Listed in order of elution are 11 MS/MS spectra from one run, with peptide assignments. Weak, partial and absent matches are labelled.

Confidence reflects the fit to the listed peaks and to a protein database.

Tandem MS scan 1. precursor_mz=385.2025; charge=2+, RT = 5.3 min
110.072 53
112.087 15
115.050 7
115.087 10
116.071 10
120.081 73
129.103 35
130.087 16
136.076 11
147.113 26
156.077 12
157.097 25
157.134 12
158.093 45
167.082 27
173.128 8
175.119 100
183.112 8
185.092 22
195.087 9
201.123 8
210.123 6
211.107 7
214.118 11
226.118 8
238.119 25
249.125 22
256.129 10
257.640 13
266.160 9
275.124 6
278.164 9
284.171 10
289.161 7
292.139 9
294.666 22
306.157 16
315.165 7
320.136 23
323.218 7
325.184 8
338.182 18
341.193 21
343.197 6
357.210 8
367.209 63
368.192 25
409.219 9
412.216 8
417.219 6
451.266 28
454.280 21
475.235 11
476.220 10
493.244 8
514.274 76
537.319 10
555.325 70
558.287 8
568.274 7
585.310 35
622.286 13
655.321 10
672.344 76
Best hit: PSAPQGGR
Assignment confidence: 99%
Other candidates: n/a
Calculated monoisotopic mass: 768.3879 Da | Precursor error: +3.4 ppm | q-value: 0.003
Explained peaks: {"112.09": "imm. R-NH3", "157.10": "a2", "158.09": "y1-NH3", "167.08": "b2-H2O", "175.12": "y1", "185.09": "b2", "238.12": "b3-H2O", "249.13": "y5-NH3++", "256.13": "b3", "257.64": "y5++", "289.16": "y3", "417.22": "y4", "514.27": "y5", "585.31": "y6", "655.32": "y7-NH3", "672.34": "y7"}

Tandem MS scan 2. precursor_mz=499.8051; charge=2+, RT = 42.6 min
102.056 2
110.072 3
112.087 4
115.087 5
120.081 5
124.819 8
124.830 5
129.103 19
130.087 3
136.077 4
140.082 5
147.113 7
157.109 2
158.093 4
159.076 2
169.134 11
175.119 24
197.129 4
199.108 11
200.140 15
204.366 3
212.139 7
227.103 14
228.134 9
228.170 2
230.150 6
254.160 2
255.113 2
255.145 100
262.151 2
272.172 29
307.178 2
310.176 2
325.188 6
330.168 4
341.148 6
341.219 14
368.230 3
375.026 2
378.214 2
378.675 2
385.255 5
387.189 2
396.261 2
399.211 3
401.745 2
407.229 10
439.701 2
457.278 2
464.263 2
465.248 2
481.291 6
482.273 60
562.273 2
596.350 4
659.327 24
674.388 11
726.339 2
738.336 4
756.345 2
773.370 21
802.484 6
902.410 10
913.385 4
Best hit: PVKPGIPYK
Assignment confidence: 75%
Other candidates: n/a
Explained peaks: {"129.10": "y1-H2O", "130.09": "y1-NH3", "136.08": "imm. Y", "147.11": "y1", "169.13": "a2", "197.13": "b2", "310.18": "y2", "401.75": "y7++", "407.23": "y3", "674.39": "y6", "802.48": "y7"}

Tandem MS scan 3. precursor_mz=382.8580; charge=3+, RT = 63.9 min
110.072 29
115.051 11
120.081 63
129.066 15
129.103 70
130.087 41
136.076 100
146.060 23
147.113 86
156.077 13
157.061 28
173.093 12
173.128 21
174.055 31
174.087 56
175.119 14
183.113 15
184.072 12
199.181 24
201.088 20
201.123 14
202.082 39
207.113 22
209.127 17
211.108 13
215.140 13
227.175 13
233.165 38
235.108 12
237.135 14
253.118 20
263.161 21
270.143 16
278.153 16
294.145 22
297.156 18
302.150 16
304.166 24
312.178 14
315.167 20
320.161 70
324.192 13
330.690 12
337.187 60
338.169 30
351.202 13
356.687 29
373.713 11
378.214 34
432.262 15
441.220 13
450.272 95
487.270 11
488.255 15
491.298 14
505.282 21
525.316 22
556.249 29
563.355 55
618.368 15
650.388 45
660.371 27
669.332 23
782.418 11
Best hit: YAELLDEHR selected as M+1
Assignment confidence: 95%
Other candidates: n/a
Calculated monoisotopic mass: 1144.5513 Da | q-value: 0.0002
Explained peaks: {"110.07": "imm. H", "136.08": "imm. Y", "175.12": "y1", "207.11": "a2", "235.11": "b2", "312.18": "y2", "441.22": "y3", "556.25": "y4", "669.33": "y5", "782.42": "y6"}

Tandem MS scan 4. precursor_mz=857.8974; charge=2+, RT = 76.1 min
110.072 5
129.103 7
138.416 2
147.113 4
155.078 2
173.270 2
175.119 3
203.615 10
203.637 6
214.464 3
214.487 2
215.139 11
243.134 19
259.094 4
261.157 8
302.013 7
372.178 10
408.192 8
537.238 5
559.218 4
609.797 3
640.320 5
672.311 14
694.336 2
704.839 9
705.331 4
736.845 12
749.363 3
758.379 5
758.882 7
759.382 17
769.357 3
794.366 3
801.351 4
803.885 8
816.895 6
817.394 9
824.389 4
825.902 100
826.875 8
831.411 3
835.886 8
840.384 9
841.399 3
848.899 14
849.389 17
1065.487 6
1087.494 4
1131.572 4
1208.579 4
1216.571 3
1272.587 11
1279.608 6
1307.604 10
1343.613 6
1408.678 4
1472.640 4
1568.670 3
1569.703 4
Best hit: LEEAGGATSVQIEM(ox)NK with a sodium ion in place of a proton (+21.982 Da); the site is not settled
Assignment confidence: 90%
Other candidates: n/a
Explained peaks: {"129.10": "y1-H2O", "147.11": "y1", "215.14": "a2", "243.13": "b2", "261.16": "y2", "372.18": "b3", "408.19": "y3", "559.22": "y4", "672.31": "y5", "704.84": "y14-CH4SO++", "736.85": "y14++", "769.36": "y15-CH4SO++", "801.35": "y15++", "825.90": "prec-CH4SO++", "848.90": "prec-H2O++", "849.39": "prec-NH3++", "1087.49": "y9", "1272.59": "y12", "1279.61": "a13", "1307.60": "b13", "1343.61": "y13", "1408.68": "y14-CH4SO", "1472.64": "y14", "1568.67": "b15"}

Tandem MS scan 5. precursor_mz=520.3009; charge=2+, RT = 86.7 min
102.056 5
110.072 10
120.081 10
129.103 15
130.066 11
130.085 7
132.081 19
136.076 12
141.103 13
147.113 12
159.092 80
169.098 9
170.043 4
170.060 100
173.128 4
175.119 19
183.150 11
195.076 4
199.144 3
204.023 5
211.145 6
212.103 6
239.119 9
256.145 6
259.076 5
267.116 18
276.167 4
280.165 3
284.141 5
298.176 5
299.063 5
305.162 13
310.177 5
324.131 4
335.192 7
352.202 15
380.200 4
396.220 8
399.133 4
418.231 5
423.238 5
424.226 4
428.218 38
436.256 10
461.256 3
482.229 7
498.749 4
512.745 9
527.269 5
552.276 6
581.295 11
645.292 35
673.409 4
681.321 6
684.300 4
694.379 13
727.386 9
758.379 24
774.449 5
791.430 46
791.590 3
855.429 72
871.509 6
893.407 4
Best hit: PAPTVIWQK
Assignment confidence: 55%
Other candidates: n/a
Explained peaks: {"129.10": "y1-H2O", "130.09": "y1-NH3", "141.10": "a2", "147.11": "y1", "159.09": "imm. W", "169.10": "b2", "436.26": "y7++", "461.26": "y3", "673.41": "y5", "774.45": "y6", "871.51": "y7"}

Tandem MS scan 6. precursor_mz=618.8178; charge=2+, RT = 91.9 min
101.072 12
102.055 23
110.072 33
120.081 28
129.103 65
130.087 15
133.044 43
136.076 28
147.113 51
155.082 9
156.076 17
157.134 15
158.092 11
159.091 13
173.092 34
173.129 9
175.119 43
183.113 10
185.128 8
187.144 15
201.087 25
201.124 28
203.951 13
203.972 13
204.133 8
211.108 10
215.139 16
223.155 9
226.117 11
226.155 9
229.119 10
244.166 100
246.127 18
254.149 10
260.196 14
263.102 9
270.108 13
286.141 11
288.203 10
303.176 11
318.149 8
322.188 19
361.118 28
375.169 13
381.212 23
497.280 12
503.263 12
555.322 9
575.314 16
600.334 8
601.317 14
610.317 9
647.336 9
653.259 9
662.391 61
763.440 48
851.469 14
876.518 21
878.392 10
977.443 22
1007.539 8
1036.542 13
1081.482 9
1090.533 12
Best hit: AEC(cam)LTPAIYAK
Assignment confidence: 99%
Other candidates: n/a
Calculated monoisotopic mass: 1235.6220 Da | Precursor error: -0.8 ppm | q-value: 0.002
Explained peaks: {"102.06": "imm. E", "129.10": "y1-H2O", "130.09": "y1-NH3", "133.04": "imm. C(cam)", "136.08": "imm. Y", "147.11": "y1", "173.09": "a2", "201.09": "b2", "201.12": "y2-NH3", "361.12": "b3", "375.17": "internal-C(cam)LT", "381.21": "y3", "662.39": "y6", "763.44": "y7", "876.52": "y8", "1036.54": "y9", "1090.53": "b10"}

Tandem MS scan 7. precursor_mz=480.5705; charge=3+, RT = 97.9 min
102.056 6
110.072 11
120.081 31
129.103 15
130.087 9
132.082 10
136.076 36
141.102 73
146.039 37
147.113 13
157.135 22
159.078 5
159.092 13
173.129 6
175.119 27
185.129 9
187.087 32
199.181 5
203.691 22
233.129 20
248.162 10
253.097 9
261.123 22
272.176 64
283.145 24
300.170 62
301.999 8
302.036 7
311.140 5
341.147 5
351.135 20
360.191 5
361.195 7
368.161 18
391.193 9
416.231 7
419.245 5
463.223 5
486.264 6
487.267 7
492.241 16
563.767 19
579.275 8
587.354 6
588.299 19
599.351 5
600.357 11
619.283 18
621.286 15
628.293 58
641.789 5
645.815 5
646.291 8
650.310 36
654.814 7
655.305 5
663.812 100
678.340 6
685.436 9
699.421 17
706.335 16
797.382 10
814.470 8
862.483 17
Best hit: LAEQELIETSER plus a sodium ion in place of a proton (+21.982 Da), site not determined
Assignment confidence: 90%
Other candidates: n/a
Explained peaks: {"102.06": "imm. E", "157.14": "a2", "175.12": "y1", "185.13": "b2", "391.19": "y3", "492.24": "y4", "563.77": "y9++", "619.28": "y10-H2O++", "621.29": "y5", "628.29": "y10++", "654.81": "y11-H2O++", "655.31": "y11-NH3++", "663.81": "y11++", "678.34": "a6", "706.34": "b6"}

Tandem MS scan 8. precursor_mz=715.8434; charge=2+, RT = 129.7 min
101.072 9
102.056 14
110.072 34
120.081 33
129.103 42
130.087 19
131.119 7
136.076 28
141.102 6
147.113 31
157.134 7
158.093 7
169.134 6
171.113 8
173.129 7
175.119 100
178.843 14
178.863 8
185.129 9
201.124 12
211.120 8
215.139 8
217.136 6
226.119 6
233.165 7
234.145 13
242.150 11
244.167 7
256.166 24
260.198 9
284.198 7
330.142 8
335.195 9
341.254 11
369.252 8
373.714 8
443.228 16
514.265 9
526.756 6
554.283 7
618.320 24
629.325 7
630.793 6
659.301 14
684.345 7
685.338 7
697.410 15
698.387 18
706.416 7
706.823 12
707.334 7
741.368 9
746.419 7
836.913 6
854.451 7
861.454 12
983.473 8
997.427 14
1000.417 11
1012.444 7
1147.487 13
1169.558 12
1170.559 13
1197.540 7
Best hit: IGIFGQDEDVTSK with a sodium ion in place of a proton (+21.982 Da); the site is not settled
Assignment confidence: 90%
Other candidates: n/a
Explained peaks: {"101.07": "imm. Q", "102.06": "imm. E", "120.08": "imm. F", "129.10": "y1-H2O", "130.09": "y1-NH3", "147.11": "y1", "171.11": "b2", "234.15": "y2", "284.20": "b3", "335.20": "y3", "630.79": "y11++", "659.30": "y12++", "707.33": "prec-NH3++", "997.43": "b9", "1000.42": "y9", "1147.49": "y10", "1197.54": "b11"}

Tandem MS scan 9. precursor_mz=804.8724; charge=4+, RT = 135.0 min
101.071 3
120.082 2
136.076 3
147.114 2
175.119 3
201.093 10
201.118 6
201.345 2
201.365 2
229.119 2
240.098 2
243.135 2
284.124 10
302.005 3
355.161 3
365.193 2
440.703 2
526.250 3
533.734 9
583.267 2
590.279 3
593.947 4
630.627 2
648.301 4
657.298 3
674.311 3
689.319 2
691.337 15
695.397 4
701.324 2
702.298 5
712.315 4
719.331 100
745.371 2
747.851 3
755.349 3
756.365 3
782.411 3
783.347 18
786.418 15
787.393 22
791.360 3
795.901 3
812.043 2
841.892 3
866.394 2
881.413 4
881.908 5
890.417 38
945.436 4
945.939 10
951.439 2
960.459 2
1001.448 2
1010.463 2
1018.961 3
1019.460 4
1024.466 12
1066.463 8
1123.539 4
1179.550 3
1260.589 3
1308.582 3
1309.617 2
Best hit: NLHM(ox)AEAPADLEQPTSSFHVGTC(cam)FANAQR selected as M+1
Assignment confidence: 95%
Other candidates: n/a
Calculated monoisotopic mass: 3214.4560 Da | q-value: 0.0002
Explained peaks: {"101.07": "imm. Q", "120.08": "imm. F", "175.12": "y1", "284.12": "internal-PAD", "355.16": "internal-EQP", "365.19": "b3", "440.70": "b8++", "526.25": "internal-PADLE", "533.73": "b10++", "583.27": "b5", "590.28": "b11++", "593.95": "y16+++", "657.30": "internal-PTSSFH", "712.32": "b6", "747.85": "y13++", "755.35": "a7", "783.35": "b7", "791.36": "y14++", "841.89": "y15++", "866.39": "y7", "881.41": "y16-H2O++", "881.91": "y16-NH3++", "890.42": "y16++", "945.44": "y17-H2O++", "945.94": "y17-NH3++", "951.44": "b9", "1010.46": "y18-NH3++", "1018.96": "y18++", "1019.46": "y18++ 13C", "1024.47": "y9", "1066.46": "b10", "1123.54": "y10", "1179.55": "b11", "1260.59": "y11", "1308.58": "b12"}

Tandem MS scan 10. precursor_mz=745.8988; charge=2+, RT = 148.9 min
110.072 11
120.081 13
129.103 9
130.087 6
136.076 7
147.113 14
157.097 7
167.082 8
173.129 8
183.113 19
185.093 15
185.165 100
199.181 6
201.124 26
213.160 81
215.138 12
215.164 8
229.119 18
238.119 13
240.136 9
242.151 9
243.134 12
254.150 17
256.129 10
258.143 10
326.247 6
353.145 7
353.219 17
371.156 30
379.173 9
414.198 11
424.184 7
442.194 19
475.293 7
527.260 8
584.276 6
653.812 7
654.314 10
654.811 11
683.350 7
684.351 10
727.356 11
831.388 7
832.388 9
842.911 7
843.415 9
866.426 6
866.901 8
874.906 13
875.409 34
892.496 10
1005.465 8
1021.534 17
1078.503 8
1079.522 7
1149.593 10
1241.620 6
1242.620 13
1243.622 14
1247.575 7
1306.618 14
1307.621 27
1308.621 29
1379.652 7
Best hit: EVIQEW(kyn)NLTNIK
Assignment confidence: 40%
Other candidates: n/a
Explained peaks: {"129.10": "y1-H2O", "130.09": "y1-NH3", "147.11": "y1", "201.12": "a2", "229.12": "b2", "475.29": "y4", "892.50": "y7", "1021.53": "y8", "1149.59": "y9"}

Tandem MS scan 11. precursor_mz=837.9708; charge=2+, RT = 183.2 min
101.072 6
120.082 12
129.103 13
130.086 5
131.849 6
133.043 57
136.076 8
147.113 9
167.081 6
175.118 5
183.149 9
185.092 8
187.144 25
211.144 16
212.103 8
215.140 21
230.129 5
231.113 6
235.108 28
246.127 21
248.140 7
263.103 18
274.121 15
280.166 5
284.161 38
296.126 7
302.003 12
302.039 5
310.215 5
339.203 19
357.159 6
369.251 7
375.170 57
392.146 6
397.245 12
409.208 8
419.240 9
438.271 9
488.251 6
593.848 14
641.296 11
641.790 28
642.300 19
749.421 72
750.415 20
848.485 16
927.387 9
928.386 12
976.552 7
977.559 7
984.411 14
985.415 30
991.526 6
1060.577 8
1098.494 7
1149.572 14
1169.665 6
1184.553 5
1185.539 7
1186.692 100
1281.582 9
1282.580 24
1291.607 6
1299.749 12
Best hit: TLC(cam)LPLQVPLQTYK selected as M+1
Assignment confidence: 99%
Other candidates: n/a
Calculated monoisotopic mass: 1672.9222 Da | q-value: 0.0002
Explained peaks: {"101.07": "imm. Q", "129.10": "y1-H2O", "130.09": "y1-NH3", "133.04": "imm. C(cam)", "136.08": "imm. Y", "147.11": "y1", "187.14": "a2", "215.14": "b2", "310.22": "internal-VPL", "339.20": "internal-PLQ", "357.16": "b3-H2O", "375.17": "b3", "438.27": "internal-PLQV", "488.25": "b4", "593.85": "y10++", "749.42": "y6", "848.49": "y7", "976.55": "y8", "977.56": "y8 13C", "1169.67": "y10-NH3", "1186.69": "y10", "1299.75": "y11"}

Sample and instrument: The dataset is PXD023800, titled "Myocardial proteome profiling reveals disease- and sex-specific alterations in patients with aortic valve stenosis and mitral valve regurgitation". The origin of the sample is Homo sapiens. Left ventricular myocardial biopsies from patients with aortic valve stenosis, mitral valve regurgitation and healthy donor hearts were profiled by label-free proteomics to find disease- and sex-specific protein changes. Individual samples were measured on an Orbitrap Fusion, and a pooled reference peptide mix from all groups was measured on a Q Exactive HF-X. Recorded for this sample: run type: pooled QC; method: Q Exactive HF-X, label-free data-dependent acquisition, unfractionated. Protease used: trypsin. Dissociation method: HCD.